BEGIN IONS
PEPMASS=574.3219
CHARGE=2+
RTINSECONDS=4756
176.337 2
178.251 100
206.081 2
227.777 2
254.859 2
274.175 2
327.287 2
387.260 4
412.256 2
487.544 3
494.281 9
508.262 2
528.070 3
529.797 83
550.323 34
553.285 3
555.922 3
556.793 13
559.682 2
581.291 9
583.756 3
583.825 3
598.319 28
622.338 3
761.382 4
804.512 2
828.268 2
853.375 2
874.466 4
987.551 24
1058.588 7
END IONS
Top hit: ALLNGEYLLAA, probability 99%
Modified residues: none | Chemical formula: C53H86N12O16 | Monoisotopic mass: 1146.6285 Da | Mass error: +0.7 ppm | Taxon: Homo sapiens | Measured neutral mass: 1146.629 Da | Order not shown by the fragments: A1-N4, G5-E6
Fragment matches:
| m/z | ion |
|---|---|
| 274.175 | y3 |
| 387.260 | y4 |
| 412.256 | b4 |
| 550.323 | y5 |
| 581.291 | b6-NH3 |
| 598.319 | b6 |
| 761.382 | b7 |
| 874.466 | b8 |
| 987.551 | b9 |
| 1058.588 | b10 |

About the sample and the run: The analysed material came from Homo sapiens. Conditions of this sample: strain: JY cell line. These are peptides measured without any protease digest. Fragmentation type: CID.